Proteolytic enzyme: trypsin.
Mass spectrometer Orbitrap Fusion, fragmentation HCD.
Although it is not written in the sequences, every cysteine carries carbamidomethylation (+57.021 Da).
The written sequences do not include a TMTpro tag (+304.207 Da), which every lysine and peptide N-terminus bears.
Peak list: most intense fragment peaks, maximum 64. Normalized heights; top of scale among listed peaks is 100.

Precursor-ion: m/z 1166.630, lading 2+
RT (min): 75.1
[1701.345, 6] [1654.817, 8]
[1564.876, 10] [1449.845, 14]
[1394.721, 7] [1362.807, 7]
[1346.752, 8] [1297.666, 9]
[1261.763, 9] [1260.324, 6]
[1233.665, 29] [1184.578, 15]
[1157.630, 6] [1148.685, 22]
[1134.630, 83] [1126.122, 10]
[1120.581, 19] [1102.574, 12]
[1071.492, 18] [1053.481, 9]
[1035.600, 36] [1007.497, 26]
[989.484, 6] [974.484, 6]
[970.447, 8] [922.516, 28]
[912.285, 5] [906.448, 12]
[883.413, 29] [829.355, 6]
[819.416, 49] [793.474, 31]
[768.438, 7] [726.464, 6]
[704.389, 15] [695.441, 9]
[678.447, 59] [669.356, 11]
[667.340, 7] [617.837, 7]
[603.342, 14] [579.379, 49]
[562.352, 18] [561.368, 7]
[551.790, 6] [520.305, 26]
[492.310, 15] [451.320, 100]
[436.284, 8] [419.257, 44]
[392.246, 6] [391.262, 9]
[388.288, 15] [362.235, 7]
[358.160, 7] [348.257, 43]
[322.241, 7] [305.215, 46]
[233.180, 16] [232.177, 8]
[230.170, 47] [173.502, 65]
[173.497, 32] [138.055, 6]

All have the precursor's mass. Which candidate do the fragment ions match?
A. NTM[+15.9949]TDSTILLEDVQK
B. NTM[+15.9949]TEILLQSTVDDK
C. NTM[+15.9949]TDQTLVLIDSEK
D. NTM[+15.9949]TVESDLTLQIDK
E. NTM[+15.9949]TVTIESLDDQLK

The answer is A. The matched b and y ions number 20 for A, 5 for B, 7 for C, 5 for D and 8 for E.

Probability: 99%
Assignments:
mz,ion
305.215,whole tag
358.160,internal-LED
391.262,a(1)+
419.257,b(1)+
451.320,y(1)+
492.310,a(2)+
520.305,b(2)+
561.368,y(2)-H2O+
562.352,y(2)-NH3+
579.379,y(2)+
603.342,b(3)-CH4SO+
667.340,b(3)+
678.447,y(3)+
704.389,b(4)-CH4SO+
793.474,y(4)+
819.416,b(5)-CH4SO+
883.413,b(5)+
906.448,b(6)-CH4SO+
922.516,y(5)+
970.447,b(6)+
1007.497,b(7)-CH4SO+
1035.600,y(6)+
1053.481,b(7)-H2O+
1071.492,b(7)+
1120.581,b(8)-CH4SO+
1134.630,precursor-CH4SO++
1148.685,y(7)+
1157.630,precursor-H2O++
1184.578,b(8)+
1233.665,b(9)-CH4SO+
1261.763,y(8)+
1297.666,b(9)+
1346.752,b(10)-CH4SO+
1362.807,y(9)+
1449.845,y(10)+
1564.876,y(11)+
1654.817,b(12)+